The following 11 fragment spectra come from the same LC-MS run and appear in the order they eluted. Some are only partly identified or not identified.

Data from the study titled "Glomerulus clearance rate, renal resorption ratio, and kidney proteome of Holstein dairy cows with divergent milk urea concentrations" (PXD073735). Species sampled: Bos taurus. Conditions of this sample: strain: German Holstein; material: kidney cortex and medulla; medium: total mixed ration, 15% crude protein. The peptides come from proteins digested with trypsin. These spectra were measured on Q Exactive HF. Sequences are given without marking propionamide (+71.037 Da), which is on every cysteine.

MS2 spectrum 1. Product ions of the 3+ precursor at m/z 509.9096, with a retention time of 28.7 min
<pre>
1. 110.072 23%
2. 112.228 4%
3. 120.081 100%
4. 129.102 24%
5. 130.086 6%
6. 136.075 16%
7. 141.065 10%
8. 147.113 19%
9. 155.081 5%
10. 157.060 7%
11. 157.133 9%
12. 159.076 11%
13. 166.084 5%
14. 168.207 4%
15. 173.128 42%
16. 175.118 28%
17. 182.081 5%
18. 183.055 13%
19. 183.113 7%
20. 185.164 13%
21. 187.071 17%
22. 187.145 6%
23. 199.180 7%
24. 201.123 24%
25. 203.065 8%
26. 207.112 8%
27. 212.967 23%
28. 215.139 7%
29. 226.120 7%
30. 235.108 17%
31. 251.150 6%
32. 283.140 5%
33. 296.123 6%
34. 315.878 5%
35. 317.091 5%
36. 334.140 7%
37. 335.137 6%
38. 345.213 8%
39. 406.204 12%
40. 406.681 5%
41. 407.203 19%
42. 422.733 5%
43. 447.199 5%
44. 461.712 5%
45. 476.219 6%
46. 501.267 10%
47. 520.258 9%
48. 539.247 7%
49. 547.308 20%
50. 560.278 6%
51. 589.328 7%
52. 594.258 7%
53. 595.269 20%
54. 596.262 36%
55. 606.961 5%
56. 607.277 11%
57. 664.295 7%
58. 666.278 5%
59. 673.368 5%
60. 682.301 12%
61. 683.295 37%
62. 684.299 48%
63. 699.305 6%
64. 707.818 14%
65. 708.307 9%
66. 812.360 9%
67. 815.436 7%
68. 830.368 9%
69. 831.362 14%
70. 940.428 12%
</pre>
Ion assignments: 110.072: immonium H; 173.128: a2; 175.118: y1; 183.113: b2-H2O; 201.123: b2; 461.712: y7-H2O++; 476.219: y3; 520.258: y8++; 607.277: y9++; 664.295: y10++; 699.305: b6-NH3; 707.818: y11++; 940.428: y7
Sequences that fit:
#1 ISNCVQQHAWDR, probability 0.99

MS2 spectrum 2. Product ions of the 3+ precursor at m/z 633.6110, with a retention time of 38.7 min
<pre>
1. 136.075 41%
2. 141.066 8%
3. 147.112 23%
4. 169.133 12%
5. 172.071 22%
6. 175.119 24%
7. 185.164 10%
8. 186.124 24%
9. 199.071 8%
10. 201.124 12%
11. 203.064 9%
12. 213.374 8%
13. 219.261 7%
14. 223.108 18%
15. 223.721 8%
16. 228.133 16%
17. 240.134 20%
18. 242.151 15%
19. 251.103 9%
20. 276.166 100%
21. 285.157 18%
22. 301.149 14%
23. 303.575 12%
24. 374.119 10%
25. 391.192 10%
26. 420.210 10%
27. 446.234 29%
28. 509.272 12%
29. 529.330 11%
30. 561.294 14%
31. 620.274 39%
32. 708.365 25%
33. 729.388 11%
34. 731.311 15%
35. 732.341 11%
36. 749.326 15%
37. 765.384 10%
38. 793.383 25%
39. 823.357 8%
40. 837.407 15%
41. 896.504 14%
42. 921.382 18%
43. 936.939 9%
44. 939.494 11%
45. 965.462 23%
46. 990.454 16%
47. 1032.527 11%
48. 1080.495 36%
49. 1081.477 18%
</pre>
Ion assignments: 136.075: immonium Y; 147.112: y1; 172.071: b2; 285.157: b3; 446.234: y5; 509.272: b5-NH3; 620.274: y6; 731.311: y7-H2O; 749.326: y7; 921.382: y9
Sequences that fit:
#1 GNIQLSYSDGDECGGGQK, probability 0.90

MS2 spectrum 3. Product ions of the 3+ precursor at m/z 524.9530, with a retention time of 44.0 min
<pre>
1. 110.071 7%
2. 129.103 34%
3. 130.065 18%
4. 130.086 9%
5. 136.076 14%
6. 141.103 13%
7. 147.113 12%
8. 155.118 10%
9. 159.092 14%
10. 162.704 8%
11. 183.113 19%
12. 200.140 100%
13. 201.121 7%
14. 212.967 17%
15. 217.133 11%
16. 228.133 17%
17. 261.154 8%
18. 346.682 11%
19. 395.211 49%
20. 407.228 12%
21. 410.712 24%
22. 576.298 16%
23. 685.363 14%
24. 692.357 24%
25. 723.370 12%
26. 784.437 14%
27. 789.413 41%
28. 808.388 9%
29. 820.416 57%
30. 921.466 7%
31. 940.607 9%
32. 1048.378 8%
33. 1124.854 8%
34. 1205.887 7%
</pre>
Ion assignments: 129.103: y1-H2O; 130.086: y1-NH3; 136.076: immonium Y; 147.113: y1; 159.092: immonium W; 346.682: y6++; 395.211: y7++; 407.228: y3; 685.363: b5; 692.357: y6; 784.437: b6; 789.413: y7
Sequences that fit:
#1 KIQEWVPPSTPYK, probability 0.90

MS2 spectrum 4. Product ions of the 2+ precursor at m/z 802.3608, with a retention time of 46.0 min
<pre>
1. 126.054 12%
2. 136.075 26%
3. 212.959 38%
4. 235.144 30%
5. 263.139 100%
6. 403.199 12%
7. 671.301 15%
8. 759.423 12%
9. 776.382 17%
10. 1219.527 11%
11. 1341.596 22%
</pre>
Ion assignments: 136.075: immonium Y; 235.144: a2; 263.139: b2; 671.301: y12++; 1341.596: y12
Sequences that fit:
#1 VYSRATSNSFSCPN, probability 0.60
#2 another sequence or form, probability 0.40

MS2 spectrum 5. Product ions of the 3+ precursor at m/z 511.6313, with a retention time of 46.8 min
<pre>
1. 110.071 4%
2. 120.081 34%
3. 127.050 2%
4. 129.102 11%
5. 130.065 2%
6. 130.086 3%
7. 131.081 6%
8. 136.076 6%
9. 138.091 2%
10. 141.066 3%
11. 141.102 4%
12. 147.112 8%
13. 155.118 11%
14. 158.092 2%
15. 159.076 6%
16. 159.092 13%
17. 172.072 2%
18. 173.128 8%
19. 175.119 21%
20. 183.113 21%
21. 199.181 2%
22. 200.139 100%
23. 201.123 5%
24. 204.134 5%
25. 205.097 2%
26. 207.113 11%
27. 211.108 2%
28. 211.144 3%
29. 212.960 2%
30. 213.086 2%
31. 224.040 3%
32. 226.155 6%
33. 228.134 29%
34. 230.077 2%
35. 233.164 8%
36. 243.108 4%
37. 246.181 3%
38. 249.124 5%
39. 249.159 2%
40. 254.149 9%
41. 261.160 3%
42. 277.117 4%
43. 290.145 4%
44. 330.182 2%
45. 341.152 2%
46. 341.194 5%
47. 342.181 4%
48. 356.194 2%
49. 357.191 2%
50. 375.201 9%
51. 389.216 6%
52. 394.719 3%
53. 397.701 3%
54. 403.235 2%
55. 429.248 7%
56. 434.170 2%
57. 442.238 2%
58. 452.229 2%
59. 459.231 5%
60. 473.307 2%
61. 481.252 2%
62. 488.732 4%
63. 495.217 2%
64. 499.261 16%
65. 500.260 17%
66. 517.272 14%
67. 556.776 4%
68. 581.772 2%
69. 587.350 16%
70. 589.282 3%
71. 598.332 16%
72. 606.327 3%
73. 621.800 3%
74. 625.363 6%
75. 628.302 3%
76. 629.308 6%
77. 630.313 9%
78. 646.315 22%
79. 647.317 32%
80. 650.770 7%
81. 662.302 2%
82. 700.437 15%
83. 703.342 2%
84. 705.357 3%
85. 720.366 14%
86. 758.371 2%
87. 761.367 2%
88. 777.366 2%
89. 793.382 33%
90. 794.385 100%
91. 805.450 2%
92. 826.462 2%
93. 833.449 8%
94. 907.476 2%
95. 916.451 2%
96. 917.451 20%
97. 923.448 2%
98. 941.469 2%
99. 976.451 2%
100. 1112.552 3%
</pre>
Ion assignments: 129.102: y1-H2O; 130.086: y1-NH3; 147.112: y1; 173.128: y3++; 226.155: b2; 246.181: y2; 403.235: b4-NH3; 473.307: y4; 587.350: y5; 606.327: b6; 700.437: y6; 703.342: b7-NH3; 720.366: b7; 805.450: a8; 833.449: b8
Sequences that fit:
#1 KPPPEGNILNQVVK, probability 0.90
Another precursor seems to contribute: NLFEQVDR (2+), giving 175.119: y1; 228.134: b2; 290.145: y2; 375.201: b3; 389.216: y3; 517.272: y4; 646.315: y5; 793.382: y6

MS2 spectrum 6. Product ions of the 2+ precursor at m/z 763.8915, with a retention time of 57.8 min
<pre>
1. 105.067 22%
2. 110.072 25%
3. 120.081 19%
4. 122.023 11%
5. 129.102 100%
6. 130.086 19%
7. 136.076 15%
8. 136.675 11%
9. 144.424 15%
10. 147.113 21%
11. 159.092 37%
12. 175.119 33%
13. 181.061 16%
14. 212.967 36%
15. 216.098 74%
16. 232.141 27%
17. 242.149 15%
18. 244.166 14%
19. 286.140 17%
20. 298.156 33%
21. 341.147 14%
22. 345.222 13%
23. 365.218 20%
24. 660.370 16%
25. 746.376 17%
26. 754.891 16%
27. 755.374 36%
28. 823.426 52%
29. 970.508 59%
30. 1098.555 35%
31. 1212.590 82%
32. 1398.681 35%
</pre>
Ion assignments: 120.081: immonium F; 136.076: immonium Y; 159.092: immonium W; 175.119: y1; 232.141: y2; 298.156: b2-NH3; 345.222: y3; 660.370: y6; 754.891: precursor-H2O++; 755.374: precursor-NH3++; 823.426: y7; 970.508: y8; 1098.555: y9; 1212.590: y10; 1398.681: y11
Sequences that fit:
#1 KWNQFYSEVLGR, probability 0.99

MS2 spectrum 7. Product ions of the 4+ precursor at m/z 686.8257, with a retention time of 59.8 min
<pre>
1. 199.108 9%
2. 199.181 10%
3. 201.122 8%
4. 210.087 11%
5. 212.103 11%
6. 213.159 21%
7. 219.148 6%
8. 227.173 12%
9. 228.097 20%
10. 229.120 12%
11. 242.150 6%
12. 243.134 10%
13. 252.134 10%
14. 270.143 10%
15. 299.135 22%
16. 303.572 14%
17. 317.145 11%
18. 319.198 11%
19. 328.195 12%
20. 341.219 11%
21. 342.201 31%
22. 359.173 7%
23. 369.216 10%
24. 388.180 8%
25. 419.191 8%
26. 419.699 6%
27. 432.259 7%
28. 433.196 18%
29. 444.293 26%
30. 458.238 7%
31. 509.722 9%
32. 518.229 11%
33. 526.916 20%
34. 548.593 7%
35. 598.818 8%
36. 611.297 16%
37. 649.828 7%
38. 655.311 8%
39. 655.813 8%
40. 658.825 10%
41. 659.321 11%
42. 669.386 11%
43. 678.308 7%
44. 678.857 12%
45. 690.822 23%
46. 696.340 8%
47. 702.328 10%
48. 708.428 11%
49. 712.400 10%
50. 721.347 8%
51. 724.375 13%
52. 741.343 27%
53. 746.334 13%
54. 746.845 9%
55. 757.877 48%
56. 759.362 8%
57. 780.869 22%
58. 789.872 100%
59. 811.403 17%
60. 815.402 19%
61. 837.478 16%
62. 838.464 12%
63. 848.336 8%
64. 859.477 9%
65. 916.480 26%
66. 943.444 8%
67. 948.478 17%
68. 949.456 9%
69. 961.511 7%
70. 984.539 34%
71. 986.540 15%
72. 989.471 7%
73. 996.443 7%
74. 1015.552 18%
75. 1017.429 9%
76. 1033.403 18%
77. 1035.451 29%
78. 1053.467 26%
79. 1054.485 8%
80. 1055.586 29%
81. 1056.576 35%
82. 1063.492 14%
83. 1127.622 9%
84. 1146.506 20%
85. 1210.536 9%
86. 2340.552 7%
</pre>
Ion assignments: 252.134: internal PTA-H2O; 270.143: internal PTA; 433.196: b7++; 518.229: b9-H2O++; 526.916: y14+++; 611.297: y5; 655.311: y11++; 655.813: y11++ iso1; 658.825: y12-CH4SO++; 690.822: y12++; 702.328: b6; 724.375: y6; 741.343: y13++; 757.877: y14-CH4SO++; 759.362: b14-NH3++; 780.869: y14-H2O++; 789.872: y14++; 811.403: y7; 948.478: y8; 989.471: b9-CH4SO; 1035.451: b9-H2O; 1053.467: b9; 1063.492: y9; 1210.536: y10
Sequences that fit:
#1 KNPM[Oxidation]TNYSTIPTAVM[Oxidation]DHSISAFMR, probability 0.99

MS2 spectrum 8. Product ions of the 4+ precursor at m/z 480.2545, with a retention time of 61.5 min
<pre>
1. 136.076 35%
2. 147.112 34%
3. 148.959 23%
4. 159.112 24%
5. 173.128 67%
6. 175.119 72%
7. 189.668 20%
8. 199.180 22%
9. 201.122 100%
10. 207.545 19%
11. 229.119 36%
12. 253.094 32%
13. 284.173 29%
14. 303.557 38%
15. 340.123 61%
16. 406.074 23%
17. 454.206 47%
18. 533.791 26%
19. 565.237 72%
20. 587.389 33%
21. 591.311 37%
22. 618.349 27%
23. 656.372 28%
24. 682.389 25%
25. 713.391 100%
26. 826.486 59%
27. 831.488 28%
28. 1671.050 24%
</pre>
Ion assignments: 147.112: y1; 253.094: b2; 284.173: y2; 340.123: b3; 565.237: b5; 591.311: b17+++; 656.372: y6; 713.391: y7; 826.486: y8
Sequences that fit:
#1 DHSPQLDVSLLGSSVVHK, probability 0.90

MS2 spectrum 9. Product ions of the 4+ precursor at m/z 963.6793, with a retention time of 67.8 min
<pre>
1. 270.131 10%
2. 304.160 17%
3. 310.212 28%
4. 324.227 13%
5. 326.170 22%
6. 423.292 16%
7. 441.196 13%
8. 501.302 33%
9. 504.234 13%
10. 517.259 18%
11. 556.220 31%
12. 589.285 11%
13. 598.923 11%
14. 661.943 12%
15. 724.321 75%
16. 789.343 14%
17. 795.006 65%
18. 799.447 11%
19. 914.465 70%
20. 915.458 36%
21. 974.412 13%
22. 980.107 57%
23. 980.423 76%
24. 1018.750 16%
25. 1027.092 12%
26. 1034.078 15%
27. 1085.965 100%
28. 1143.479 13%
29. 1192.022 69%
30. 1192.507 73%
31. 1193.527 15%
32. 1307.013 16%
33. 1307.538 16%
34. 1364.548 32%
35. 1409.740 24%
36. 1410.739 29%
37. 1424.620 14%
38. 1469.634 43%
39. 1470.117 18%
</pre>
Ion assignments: 304.160: y2; 310.212: internal PIV; 324.227: b3; 326.170: internal DPL; 423.292: b4; 441.196: internal DPLD; 504.234: y4; 556.220: internal PLDDD; 724.321: y19+++; 795.006: y21+++; 799.447: b8; 914.465: b9; 1085.965: y19++; 1143.479: y20++; 1192.022: y21++; 1364.548: y24++; 1469.634: y26++
Sequences that fit:
#1 IPIVSSMADPLDDDPDPDEGRLEGSEQNSHMAEER, probability 0.90

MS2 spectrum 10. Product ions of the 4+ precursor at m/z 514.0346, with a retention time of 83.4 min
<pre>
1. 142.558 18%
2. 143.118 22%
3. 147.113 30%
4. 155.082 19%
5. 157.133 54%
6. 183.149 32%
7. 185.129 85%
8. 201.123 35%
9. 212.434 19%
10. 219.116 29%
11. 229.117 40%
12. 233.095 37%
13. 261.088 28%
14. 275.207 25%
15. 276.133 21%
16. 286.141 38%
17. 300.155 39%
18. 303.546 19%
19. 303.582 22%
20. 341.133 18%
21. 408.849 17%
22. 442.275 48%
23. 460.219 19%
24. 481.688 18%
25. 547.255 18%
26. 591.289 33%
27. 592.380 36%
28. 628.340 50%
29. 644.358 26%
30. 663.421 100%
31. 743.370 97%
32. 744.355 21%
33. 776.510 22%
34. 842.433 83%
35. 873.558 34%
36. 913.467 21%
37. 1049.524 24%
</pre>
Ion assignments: 147.113: y1; 233.095: a2; 261.088: b2; 275.207: y2; 276.133: internal AGF; 592.380: y5; 663.421: y6; 776.510: y7; 873.558: y8
Sequences that fit:
#1 MELLHPLGSDSPIAGFLKK, probability 0.90

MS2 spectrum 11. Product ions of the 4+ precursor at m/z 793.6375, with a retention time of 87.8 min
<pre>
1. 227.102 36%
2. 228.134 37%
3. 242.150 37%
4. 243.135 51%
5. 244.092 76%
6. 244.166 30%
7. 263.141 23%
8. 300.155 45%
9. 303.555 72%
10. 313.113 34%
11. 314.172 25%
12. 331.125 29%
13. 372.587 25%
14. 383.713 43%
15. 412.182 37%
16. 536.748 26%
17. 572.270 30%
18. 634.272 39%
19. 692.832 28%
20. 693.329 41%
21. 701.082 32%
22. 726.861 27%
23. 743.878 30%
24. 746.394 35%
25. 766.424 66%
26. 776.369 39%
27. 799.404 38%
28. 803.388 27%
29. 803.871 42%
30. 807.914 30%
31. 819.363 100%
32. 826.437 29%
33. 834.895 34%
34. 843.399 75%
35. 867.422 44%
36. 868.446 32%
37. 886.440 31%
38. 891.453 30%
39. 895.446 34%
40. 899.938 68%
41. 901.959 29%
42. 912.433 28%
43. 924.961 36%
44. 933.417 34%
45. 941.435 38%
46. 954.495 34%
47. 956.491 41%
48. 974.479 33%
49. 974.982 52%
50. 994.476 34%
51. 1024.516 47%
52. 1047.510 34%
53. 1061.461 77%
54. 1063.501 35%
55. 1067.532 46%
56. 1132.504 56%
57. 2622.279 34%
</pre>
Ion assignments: 242.150: internal AAV; 313.113: internal QDS-H2O; 314.172: internal EAL; 331.125: internal QDS; 536.748: b10++; 572.270: b11++; 692.832: b13++; 693.329: b13++ iso1; 743.878: y14++; 819.363: y7; 834.895: b16-NH3++; 843.399: b16++; 899.938: b17++; 933.417: y8; 941.435: b9; 956.491: b18++; 1047.510: b20-NH3++; 1061.461: y10; 1132.504: y11
Sequences that fit:
#1 KHSAAVMSEMAQLTEALLQAGANPNMQDSK, probability 0.90